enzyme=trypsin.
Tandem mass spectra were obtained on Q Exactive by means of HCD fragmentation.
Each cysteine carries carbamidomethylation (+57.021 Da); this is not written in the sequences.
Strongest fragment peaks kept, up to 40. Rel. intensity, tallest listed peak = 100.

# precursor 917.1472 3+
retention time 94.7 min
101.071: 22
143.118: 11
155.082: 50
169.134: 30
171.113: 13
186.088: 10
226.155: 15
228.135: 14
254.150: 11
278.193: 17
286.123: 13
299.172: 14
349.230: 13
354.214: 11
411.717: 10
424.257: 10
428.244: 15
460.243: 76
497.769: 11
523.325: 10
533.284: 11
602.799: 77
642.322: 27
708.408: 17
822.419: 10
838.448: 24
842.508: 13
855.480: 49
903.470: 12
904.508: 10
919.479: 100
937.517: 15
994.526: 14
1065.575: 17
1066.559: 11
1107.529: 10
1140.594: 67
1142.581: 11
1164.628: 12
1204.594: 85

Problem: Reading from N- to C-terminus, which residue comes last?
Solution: Arginine, symbol R.

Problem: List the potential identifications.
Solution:
1. AVQGGGATPVVGAVQGPVPGMPPM[Oxidation]TQAPR[Label:13C(6)] [confident]

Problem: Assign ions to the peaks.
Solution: 278.19 -> y2+; 349.23 -> y3+; 822.42 -> y7+; 411.72 -> y7++; 919.48 -> y8+; 460.24 -> y8++; 1107.53 -> y10+; 1204.59 -> y11+; 602.80 -> y11++; 1140.59 -> y23++; 171.11 -> b2+; 299.17 -> b3+; 642.32 -> b8+; 838.45 -> b10+; 937.52 -> b11+; 994.53 -> b12+; 1065.58 -> b13+; 1164.63 -> b14+; 855.48 -> y8-CH4SO+; 428.24 -> y8-CH4SO++; 143.12 -> a2+; 155.08 -> int GP; 186.09 -> int QG; 228.14 -> int VQ; 254.15 -> int GPV; 286.12 -> int PGM; 424.26 -> int PVVGA; 523.33 -> int PVVGAV; 101.07 -> imm Q